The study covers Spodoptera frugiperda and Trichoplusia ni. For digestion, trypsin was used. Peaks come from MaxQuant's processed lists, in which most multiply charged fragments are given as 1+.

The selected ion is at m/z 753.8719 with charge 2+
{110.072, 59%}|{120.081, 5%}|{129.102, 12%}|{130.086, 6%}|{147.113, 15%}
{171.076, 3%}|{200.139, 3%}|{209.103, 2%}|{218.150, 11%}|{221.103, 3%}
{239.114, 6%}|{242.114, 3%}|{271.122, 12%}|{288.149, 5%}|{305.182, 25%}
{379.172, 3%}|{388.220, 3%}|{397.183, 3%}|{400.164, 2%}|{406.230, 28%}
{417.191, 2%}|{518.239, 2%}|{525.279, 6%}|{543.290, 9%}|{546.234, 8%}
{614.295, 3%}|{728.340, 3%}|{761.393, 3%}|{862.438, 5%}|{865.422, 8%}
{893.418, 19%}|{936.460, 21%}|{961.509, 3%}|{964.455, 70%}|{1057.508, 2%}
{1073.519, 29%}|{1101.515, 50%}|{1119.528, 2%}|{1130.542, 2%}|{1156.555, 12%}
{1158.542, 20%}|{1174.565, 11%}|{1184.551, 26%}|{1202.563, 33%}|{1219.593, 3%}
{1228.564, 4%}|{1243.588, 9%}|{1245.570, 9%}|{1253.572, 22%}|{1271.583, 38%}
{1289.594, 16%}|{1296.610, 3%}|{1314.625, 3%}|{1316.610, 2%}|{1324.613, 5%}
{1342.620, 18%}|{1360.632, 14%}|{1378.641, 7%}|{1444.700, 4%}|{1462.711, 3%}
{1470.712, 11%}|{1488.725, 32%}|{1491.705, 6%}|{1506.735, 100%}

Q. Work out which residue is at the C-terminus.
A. K = lysine.

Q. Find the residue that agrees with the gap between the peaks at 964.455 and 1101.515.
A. Observed difference: 137.060. Matching residue: histidine (H). Residue mass: 137.059.

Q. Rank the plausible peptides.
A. MREEVTFAHTSAK 99%

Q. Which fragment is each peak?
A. 147.11 [y1+], 218.15 [y2+], 305.18 [y3+], 406.23 [y4+], 543.29 [y5+], 761.39 [y7+], 862.44 [y8+], 961.51 [y9+], 1219.59 [y11+], 288.15 [b2+], 417.19 [b3+], 546.23 [b4+], 893.42 [b7+], 964.46 [b8+], 1101.52 [b9+], 1202.56 [b10+], 1289.59 [b11+], 1360.63 [b12+], 129.10 [y1-H2O+], 130.09 [y1-NH3+], 200.14 [y2-H2O+], 388.22 [y4-H2O+], 525.28 [y5-H2O+], 1073.52 [y10-NH3+], 271.12 [b2-NH3+], 400.16 [b3-NH3+], 728.34 [b6-H2O+], 1184.55 [b10-H2O+], 1271.58 [b11-H2O+], 1342.62 [b12-H2O+], 518.24 [a4+], 865.42 [a7+], 936.46 [a8+], 1174.57 [a10+], 1506.74 [precursor+], 209.10 [internal-AH], 221.10 [internal-HT-H2O], 239.11 [internal-HT], 397.18 [internal-AHTS], 110.07 [H immonium], 120.08 [F immonium]

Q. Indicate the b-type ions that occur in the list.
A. b2, b3, b4, b7, b8, b9, b10, b11 and b12.

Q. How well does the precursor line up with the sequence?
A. The expected m/z is 753.8721, making the error -0.3 ppm.

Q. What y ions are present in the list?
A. y1, y2, y3, y4, y5, y7, y8, y9 and y11.